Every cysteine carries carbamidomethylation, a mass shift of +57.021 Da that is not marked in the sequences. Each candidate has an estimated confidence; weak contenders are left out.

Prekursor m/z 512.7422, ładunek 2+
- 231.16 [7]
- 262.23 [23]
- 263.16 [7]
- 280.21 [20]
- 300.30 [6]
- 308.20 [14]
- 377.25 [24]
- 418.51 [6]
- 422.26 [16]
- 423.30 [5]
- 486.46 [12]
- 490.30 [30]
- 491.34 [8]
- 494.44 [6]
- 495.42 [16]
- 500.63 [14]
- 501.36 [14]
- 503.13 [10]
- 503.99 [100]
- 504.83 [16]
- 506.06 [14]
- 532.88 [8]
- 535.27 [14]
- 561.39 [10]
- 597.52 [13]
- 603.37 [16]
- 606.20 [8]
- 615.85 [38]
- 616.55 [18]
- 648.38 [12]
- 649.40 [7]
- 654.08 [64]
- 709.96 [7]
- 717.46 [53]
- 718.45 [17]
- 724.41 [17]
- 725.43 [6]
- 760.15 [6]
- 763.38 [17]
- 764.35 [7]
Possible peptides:
  CFNLIDDK (confidence 99%)
Elemental formula: C44H69N11O15S
Monoisotopic mass: 1023.4695 Da
Precursor mass error: +0.3 ppm
Intensity explained: 53%
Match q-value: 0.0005
Residues whose order the peaks leave open: C1-F2, D7-K8
Peak identities: 262.23 [y2], 377.25 [y3], 490.30 [y4], 603.37 [y5], 717.46 [y6], 308.20 [b2], 422.26 [b3], 535.27 [b4], 648.38 [b5], 763.38 [b6], 280.21 [a2], 503.99 [parent-H2O++], 423.30 [b3 iso1], 491.34 [y4 iso1], 718.45 [y6 iso1], 764.35 [b6 iso1]

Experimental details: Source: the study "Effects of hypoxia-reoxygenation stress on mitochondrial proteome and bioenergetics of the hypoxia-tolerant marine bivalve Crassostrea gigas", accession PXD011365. Material from Magallana gigas was analysed. Experimental condition: material: gill mitochondria; extract: phosphoprotein-enriched mitochondrial proteins. The proteins had been digested by trypsin. Fragmented using CID. Fragment tolerance: 0.5 m/z.